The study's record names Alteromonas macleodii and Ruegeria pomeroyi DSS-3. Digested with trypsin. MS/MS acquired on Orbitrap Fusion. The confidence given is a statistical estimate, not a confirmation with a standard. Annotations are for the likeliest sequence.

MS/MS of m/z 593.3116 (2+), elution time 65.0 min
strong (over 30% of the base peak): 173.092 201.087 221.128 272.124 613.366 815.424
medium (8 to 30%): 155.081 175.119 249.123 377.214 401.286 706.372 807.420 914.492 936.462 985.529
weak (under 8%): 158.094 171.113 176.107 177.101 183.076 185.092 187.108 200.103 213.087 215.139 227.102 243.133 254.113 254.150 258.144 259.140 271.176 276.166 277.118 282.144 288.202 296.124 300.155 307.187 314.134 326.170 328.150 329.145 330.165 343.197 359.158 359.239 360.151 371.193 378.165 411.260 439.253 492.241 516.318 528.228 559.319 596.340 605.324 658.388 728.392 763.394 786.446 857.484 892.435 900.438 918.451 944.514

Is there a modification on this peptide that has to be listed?
No, none.

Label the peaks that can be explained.
- 175.12: y1 +R
- 288.20: y2 +I
- 401.29: y3 +L
- 516.32: y4 +D
- 613.37: y5 +P
- 307.19: y5^2
- 728.39: y6 +D
- 815.42: y7 +S
- 914.49: y8 +V
- 985.53: y9 +A
- 201.09: b2 +AE
- 272.12: b3 +A
- 371.19: b4 +V
- 158.09: y1-NH3
- 271.18: y2-NH3
- 596.34: y5-NH3
- 183.08: b2-H2O
- 254.11: b3-H2O
- 173.09: a2
- 343.20: a4
- 171.11: int(AV)
- 185.09: int(DP-CO)
- 187.11: int(VS)
- 213.09: int(DP)
- 258.14: int(AVS)
- 282.14: int(EAV-H2O)
- 300.16: int(EAV)
- 326.17: int(PDL)
- 439.25: int(PDLI)

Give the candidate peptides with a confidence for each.
AEAVSDPDLIR, very likely, 90%
Further peaks fit a co-eluting peptide: TFETTLDTTR (2+, m/z 592.79): b2 249.12, y2 276.17, y3 377.21, b3 378.17, y4 492.24, y5 605.32, y6 706.37, y7 807.42, y8 936.46